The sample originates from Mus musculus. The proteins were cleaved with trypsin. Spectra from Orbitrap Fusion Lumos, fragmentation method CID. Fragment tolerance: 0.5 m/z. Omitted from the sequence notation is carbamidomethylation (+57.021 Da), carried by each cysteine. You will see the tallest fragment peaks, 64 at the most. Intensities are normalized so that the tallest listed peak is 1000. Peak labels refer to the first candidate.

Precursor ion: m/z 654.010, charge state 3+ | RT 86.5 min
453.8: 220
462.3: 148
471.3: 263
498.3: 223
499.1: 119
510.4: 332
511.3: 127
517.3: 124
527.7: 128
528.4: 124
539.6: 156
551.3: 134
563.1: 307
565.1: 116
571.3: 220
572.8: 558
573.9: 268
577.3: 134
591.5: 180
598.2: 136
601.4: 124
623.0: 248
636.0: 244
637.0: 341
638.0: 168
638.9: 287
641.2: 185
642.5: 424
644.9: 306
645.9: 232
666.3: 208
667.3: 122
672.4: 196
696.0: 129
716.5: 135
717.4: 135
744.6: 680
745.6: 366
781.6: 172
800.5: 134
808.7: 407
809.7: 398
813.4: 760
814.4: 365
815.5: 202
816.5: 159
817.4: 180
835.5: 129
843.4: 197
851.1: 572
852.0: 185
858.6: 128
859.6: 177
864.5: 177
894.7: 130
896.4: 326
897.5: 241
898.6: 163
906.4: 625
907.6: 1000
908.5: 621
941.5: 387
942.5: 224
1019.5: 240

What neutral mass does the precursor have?
M = (m/z − 1.00728) × 3 = 1959.008 Da.

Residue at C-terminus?
Lysine [K].

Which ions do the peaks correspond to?
453.8 [b8 2+]; 510.4 [b9 2+]; 551.3 [y4]; 563.1 [y9 2+]; 571.3 [b5]; 644.9 [y10 2+]; 666.3 [y5]; 672.4 [b6]; 813.4 [y6]; 814.4 [y6 M+1]; 817.4 [b7-H2O]; 835.5 [b7]; 851.1 [b14 2+]; 906.4 [b8]; 907.6 [b15 2+]; 941.5 [y7]; 942.5 [y7 M+1]; 1019.5 [b9]

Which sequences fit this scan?
LSQLETYAIQFDQYIK [firm]

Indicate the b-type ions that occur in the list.
b5, b6, b7, b8, b9, b14 and b15.

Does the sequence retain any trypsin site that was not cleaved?
No.

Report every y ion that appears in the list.
y4, y5, y6, y7, y9 and y10.

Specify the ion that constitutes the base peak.
m/z 907.6 is b15 2+: the first 15 residues (LSQLETYAIQFDQYI), charge 2+.